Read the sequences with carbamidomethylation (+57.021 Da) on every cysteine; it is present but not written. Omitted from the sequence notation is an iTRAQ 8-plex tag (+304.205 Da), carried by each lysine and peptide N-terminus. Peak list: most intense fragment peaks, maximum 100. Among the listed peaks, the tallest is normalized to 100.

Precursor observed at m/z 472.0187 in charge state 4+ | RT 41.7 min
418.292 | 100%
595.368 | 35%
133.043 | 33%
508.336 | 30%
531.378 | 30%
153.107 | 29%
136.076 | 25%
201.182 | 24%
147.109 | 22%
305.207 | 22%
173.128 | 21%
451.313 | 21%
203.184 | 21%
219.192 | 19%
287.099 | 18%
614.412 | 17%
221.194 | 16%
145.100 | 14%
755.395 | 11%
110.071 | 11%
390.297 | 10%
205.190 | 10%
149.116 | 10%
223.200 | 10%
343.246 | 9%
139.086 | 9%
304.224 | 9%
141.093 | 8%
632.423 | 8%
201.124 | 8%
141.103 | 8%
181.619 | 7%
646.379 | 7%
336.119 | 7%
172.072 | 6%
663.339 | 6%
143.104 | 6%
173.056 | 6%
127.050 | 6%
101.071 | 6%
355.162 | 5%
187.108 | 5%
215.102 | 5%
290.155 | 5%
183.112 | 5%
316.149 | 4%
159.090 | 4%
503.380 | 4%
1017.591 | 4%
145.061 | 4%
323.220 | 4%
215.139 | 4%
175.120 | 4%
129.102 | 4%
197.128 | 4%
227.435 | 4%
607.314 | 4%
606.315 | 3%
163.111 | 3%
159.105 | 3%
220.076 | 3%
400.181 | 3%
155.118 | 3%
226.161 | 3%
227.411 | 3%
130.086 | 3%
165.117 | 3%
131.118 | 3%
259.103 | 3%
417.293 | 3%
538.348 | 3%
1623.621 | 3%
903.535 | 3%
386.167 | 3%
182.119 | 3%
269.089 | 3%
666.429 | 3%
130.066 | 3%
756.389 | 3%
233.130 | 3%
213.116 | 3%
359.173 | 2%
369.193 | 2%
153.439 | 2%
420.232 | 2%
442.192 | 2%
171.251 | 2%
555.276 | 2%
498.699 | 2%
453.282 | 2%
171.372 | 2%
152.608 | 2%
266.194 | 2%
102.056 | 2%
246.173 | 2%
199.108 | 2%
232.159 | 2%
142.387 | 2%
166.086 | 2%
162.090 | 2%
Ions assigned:
451.313: y1
226.161: y1^2
508.336: y2
595.368: y3
755.395: y4
418.292: b1
531.378: b2
632.423: b3
903.535: b6
369.193: y4-H2O^2
614.412: b3-H2O
390.297: a1
503.380: a2
287.099: internal DGN
316.149: internal TVD
400.181: internal DGNI
133.043: C(cam) immonium
305.207: cleaved tag
Best candidate: LITVDGNICSGK
Chance of being right: 99%
Modified residues: only the fixed ones | Elemental formula: C67[13C]14H141N21[15N]2O25S | Precursor error: -7.6 ppm | Matched intensity: 41% | From protein: NADH dehydrogenase [ubiquinone] 1 alpha subcomplex subunit 10, mitochondrial (NDUFA10, A0A8C2R242) | Protein positions: 59-70 | Organism: Capra hircus | Residues whose order the peaks leave open: V4-G6, N7-I8

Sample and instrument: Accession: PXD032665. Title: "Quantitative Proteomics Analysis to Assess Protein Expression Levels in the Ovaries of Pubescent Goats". Biological source: Capra hircus. Proteolysis: trypsin. Tandem mass spectra were obtained on Q Exactive HF.